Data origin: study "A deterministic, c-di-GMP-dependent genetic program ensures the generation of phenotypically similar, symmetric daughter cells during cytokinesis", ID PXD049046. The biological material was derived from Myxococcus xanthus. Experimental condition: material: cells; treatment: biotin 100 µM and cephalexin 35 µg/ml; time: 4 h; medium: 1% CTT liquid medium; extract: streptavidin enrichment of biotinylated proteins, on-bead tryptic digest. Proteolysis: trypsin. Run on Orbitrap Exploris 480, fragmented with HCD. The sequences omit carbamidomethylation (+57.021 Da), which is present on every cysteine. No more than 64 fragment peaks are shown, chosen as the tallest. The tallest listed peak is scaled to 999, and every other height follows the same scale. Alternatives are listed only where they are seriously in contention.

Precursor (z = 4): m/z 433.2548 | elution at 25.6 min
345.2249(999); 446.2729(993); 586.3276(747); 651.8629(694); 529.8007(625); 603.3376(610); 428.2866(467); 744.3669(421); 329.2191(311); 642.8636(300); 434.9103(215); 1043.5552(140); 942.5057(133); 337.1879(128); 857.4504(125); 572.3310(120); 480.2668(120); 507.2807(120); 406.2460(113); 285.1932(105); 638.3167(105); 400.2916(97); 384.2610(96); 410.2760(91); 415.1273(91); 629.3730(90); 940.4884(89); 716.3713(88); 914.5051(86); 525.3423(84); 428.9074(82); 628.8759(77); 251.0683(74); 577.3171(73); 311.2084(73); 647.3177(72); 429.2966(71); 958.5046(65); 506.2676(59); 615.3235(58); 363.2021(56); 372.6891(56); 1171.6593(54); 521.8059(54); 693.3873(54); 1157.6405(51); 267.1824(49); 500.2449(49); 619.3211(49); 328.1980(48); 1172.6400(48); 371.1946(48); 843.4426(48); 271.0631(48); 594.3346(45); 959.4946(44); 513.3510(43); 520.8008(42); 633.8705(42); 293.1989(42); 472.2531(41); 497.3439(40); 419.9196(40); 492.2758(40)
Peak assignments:
ion	m/z
b3-18	311.2084
y3-17	328.1980
b3	329.2191
y3	345.2249
a4	400.2916
b4-18	410.2760
b4	428.2866
y11(3+)	434.9103
y4	446.2729
y8(2+)	480.2668
a5	497.3439
internal VRDE	500.2449
y9-18(2+)	520.8008
b9(2+)	521.8059
b5	525.3423
y9(2+)	529.8007
b10-18(2+)	577.3171
b10(2+)	586.3276
y10-18(2+)	594.3346
y10(2+)	603.3376
internal PFVRD	615.3235
b11-18(2+)	633.8705
b11(2+)	642.8636
y11(2+)	651.8629
b12(2+)	693.3873
internal PFVRDE	744.3669
y8-17	942.5057
Candidate peptides:
#1 KTVVPFVRDEITIGR (prob. 0.99)
Modified residues: none
Calculated mass: 1728.9887 Da
Mass error: +0.8 ppm
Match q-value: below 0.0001
Neutral mass: 1728.990 Da
Order not shown by the fragments: K1-V3, R8-D9, I13-R15